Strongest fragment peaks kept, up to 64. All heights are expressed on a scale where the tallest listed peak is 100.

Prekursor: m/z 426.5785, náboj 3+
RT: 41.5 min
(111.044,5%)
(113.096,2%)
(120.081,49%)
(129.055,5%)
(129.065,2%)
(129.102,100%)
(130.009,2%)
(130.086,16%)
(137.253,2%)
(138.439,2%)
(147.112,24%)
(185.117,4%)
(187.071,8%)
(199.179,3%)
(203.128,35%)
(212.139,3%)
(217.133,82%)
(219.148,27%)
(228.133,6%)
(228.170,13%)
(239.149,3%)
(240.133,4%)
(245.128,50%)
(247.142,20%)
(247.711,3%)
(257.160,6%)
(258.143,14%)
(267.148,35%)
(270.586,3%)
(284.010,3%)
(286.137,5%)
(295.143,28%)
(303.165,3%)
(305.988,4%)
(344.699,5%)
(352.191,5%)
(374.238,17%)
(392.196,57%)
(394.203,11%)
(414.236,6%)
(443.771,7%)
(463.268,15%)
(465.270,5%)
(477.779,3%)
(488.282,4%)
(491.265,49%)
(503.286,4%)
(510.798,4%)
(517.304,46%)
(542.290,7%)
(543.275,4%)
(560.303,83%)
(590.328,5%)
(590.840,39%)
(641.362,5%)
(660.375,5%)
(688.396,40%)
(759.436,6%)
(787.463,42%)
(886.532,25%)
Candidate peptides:
1. PFFVVKGEVQK, probability 99%
Mods: none | Chemical formula: C62H96N14O15 | Monoisotopic mass: 1276.7180 Da | Protein: Syntaxin-6 (STX6, O43752) | Taxon: Homo sapiens
Peak annotations: imm F = 120.081, y1-H2O = 129.102, y1-NH3 = 130.086, y1 = 147.112, internal-GE = 187.071, a2 = 217.133, internal-FV-CO = 219.148, internal-VQ = 228.133, internal-VK = 228.170, b2 = 245.128, internal-FV = 247.142, y2-H2O = 257.160, y2-NH3 = 258.143, internal-FF-CO = 267.148, internal-GEV = 286.137, internal-FF = 295.143, y6(2+) = 344.699, y3 = 374.238, b3 = 392.196, internal-VKGE = 414.236, y8(2+) = 443.771, a4 = 463.268, b4 = 491.265, y4 = 503.286, y9(2+) = 517.304, y5-H2O = 542.290, y5-NH3 = 543.275, y5 = 560.303, b5 = 590.328, y10(2+) = 590.840, y6 = 688.396, y7 = 787.463, y8 = 886.532

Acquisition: Derived from Homo sapiens. How were the ions fragmented? By HCD.